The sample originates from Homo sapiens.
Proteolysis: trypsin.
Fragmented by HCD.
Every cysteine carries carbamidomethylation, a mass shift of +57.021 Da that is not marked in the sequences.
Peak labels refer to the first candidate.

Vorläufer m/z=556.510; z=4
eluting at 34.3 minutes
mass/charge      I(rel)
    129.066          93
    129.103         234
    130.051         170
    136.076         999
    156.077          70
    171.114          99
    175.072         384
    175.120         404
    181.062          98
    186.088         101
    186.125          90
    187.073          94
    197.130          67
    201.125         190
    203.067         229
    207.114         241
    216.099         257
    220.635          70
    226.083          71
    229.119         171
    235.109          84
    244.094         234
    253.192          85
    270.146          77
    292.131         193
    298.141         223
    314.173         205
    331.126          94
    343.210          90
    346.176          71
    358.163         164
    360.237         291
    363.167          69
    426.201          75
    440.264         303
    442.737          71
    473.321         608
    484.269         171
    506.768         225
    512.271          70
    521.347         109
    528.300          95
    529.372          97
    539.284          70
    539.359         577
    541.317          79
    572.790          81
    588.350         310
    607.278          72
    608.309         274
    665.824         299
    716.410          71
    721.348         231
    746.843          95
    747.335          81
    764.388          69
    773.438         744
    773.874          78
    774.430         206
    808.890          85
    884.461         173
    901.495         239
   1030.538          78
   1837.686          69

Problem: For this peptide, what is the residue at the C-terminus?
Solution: Arginine (R)

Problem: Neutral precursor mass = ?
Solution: 2222.011 Da, found by subtracting 1.00728 from the m/z and multiplying the difference by 4.

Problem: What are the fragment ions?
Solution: 129.066 int GA; 136.076 Imm-Y; 171.114 int LG; 175.072 a2; 175.120 y1; 186.088 int AN; 186.125 int GK; 187.073 int DA; 201.125 int SL; 203.067 b2; 207.114 int AY-CO; 216.099 int SQ; 229.119 int DL; 235.109 int AY; 244.094 int QD; 292.131 int GAY; 298.141 b3-H2O; 331.126 int SQD; 343.210 y3-NH3; 360.237 y3; 363.167 int GAYA; 426.201 b5-H2O; 442.737 y8-NH3 2+; 473.321 y4; 506.768 y9-H2O 2+; 572.790 y10 2+; 588.350 y5; 607.278 b6; 608.309 y11 2+; 665.824 y12 2+; 716.410 y6; 721.348 y13-NH3 2+; 747.335 b8-H2O; 773.438 y7; 808.890 y15 2+; 884.461 y8-NH3; 901.495 y8; 1030.538 y9

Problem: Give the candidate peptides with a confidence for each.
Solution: DSLGAYASQDANEQGQDLGKR - 0.90

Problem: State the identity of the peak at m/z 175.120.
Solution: The signal at m/z 175.120 corresponds to y1, namely the last residue (R), charge 1+.

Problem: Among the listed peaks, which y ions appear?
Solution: y1, y3, y4, y5, y6, y7, y8, y9, y10, y11, y12 and y15.

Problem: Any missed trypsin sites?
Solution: It contains 1, located after K20.